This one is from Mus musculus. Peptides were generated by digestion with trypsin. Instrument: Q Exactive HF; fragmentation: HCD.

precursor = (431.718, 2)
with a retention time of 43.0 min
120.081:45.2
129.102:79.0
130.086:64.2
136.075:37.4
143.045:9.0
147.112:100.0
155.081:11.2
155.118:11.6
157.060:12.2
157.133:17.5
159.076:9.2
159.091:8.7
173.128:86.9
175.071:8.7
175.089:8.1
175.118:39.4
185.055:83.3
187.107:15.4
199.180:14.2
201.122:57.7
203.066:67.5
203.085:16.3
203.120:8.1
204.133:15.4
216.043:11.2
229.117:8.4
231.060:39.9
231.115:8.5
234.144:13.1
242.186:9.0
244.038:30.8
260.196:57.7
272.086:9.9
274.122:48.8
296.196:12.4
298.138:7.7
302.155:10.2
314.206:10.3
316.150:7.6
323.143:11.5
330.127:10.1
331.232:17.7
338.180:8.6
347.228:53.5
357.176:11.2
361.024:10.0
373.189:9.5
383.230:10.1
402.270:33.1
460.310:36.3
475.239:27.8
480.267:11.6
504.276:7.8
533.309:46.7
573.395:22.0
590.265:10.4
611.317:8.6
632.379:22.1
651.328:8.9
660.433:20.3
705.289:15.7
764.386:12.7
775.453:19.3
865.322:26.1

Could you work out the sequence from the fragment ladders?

For precursor m/z 431.718 and charge 2+: neutral mass 861.421 Da.

y-ion ladder, read starting at the C-terminus, from H2O plus a proton (19.018):
y1 147.112: +128.094 = K
y2 260.196: +113.084 = L/I
y3 331.232: +71.036 = A
y4 402.270: +71.038 = A
y5 533.309: +131.039 = M
y6 632.379: +99.070 = V
Spacing between the final y ion and MH+: 230.05 = possibly D + D

b series | from N-terminus | start H+ (1.007):
b2 231.060: +230.053 = possibly D + D
b3 330.127: +99.067 = V

Sequence with mass gaps: [gap 230.053]VMAALK. Mass does not tell L from I, so L stands for either.

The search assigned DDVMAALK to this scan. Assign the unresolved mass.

230.053 Da is DD, whose residues add up to 230.054.
Peptide mass: 861.427 Da (calculated).

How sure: firm
Fragment matches: 129.102 [y1-18], 130.086 [y1-17], 147.112 [y1], 203.066 [a2], 231.060 [b2], 242.186 [y2-18], 260.196 [y2], 274.122 [internal-MAA], 314.206 [y3-17], 330.127 [b3], 331.232 [y3], 373.189 [internal-VMAA], 402.270 [y4], 533.309 [y5], 632.379 [y6]